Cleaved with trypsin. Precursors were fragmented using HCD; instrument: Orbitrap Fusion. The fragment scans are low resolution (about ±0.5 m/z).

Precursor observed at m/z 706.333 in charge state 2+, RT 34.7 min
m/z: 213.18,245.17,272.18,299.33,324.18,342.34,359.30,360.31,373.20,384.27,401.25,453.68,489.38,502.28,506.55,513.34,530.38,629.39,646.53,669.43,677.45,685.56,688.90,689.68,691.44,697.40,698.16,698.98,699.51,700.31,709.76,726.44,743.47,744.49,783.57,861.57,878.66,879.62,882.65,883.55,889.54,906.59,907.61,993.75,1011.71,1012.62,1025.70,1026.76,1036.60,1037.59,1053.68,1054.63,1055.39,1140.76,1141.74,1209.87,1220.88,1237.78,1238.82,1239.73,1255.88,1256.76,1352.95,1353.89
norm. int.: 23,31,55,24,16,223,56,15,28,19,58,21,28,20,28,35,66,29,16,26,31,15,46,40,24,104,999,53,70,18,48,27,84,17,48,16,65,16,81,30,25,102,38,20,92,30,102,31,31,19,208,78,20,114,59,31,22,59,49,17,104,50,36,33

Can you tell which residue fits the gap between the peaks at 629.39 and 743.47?
A residue mass of 114.04, that of asparagine (N), matches the observed gap of 114.08.

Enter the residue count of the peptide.
The peptide is 11 residues long.

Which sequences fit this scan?
RDEEVNYFPSR, almost certain

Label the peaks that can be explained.
- 272.18: b2+
- 342.34: y3-NH3+
- 359.30: y3+
- 360.31: y3+ iso1
- 401.25: b3+
- 489.38: y4-NH3+
- 513.34: b4-NH3+
- 530.38: b4+
- 629.39: b5+
- 669.43: y5+
- 697.40: precursor-H2O++
- 726.44: b6-NH3+
- 743.47: b6+
- 744.49: b6+ iso1
- 783.57: y6+
- 878.66: a7+
- 882.65: y7+
- 883.55: y7+ iso1
- 889.54: b7-NH3+
- 906.59: b7+
- 907.61: b7+ iso1
- 1011.71: y8+
- 1012.62: y8+ iso1
- 1025.70: a8+
- 1036.60: b8-NH3+
- 1037.59: b8-NH3+ iso1
- 1053.68: b8+
- 1054.63: b8+ iso1
- 1140.76: y9+
- 1141.74: y9+ iso1
- 1255.88: y10+
- 1256.76: y10+ iso1

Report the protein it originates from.
Catalase-2 (CAT2, P25819), residues 386 to 396 (not unique: other genes encoding it, 5).

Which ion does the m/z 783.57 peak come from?
m/z 783.57, ion y6+, the last 6 residues (NYFPSR), charge 1+.

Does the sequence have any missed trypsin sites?
Uncut after R1; total 1.

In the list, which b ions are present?
b2, b3, b4, b5, b6, b7 and b8.